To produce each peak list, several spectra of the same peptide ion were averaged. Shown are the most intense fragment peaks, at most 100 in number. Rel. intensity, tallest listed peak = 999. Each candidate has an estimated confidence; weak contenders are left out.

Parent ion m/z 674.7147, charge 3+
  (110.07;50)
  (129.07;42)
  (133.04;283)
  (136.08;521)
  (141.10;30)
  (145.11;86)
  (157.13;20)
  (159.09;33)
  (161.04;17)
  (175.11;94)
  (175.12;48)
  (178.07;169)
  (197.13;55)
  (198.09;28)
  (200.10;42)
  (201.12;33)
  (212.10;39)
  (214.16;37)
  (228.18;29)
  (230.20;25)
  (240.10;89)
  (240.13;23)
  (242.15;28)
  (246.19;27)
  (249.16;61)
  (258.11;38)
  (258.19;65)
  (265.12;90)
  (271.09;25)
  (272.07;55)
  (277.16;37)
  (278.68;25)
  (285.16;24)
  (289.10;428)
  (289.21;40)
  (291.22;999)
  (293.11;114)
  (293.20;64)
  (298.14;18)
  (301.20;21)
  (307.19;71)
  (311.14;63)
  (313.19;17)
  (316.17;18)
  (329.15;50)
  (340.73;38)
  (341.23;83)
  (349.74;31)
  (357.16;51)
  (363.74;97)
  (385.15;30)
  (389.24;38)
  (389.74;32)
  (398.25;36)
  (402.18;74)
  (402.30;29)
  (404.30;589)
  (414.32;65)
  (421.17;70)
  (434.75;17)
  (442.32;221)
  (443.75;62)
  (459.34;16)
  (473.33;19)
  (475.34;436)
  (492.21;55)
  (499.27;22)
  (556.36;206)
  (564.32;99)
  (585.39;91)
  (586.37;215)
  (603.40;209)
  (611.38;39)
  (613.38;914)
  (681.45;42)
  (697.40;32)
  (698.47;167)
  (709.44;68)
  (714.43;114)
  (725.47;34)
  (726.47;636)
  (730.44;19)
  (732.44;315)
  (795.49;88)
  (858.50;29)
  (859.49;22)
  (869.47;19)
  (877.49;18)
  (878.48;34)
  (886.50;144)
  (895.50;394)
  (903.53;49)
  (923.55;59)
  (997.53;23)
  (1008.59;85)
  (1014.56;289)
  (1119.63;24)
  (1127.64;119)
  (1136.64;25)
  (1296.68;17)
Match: (itraq4)-LALNGIC(cam)QLYEQAIK(itraq4), probability 99%
Modified residues: an iTRAQ 4-plex tag on the N-terminus, carbamidomethylation on C7 and an iTRAQ 4-plex tag on K15 | Chemical formula: C85[13C]6H152N22[15N]2O25S | Calculated mass: 2021.1223 Da | Order not fixed by the main ion series: A2-L3
Fragment annotation:
- y1, 291.22
- y2, 404.30
- y3, 475.34
- y4, 603.40
- y5, 732.44
- y6, 895.50
- y7, 1008.59
- y8, 1136.64
- y9, 1296.68
- b1, 258.19
- b3, 442.32
- b4, 556.36
- b5, 613.38
- b6, 726.47
- b7, 886.50
- b8, 1014.56
- b9, 1127.64
- y4-H2O, 585.39
- y4-NH3, 586.37
- y5-H2O, 714.43
- y6-H2O, 877.49
- y6-NH3, 878.48
- y8-NH3, 1119.63
- b6-NH3, 709.44
- b7-NH3, 869.47
- b8-NH3, 997.53
- a1, 230.20
- a3, 414.32
- a6, 698.47
- a7, 858.50
- QA internal, 200.10
- QL-CO internal, 214.16
- EQ-H2O internal, 240.10
- QL internal, 242.15
- LY-CO internal, 249.16
- EQ internal, 258.11
- YE-CO internal, 265.12
- LY internal, 277.16
- LNG internal, 285.16
- C(cam)Q internal, 289.10
- YE internal, 293.11
- EQA-H2O internal, 311.14
- QAI internal, 313.19
- EQA internal, 329.15
- LNGI internal, 398.25
- IC(cam)Q internal, 402.18
- YEQ internal, 421.17
- YEQA internal, 492.21
- Imm-C(cam), 133.04
- Imm-Y, 136.08
- tag ion, 145.11
- a7 M+1, 859.49

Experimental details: Material from Plasmodium falciparum was analysed. Which fragmentation method? HCD.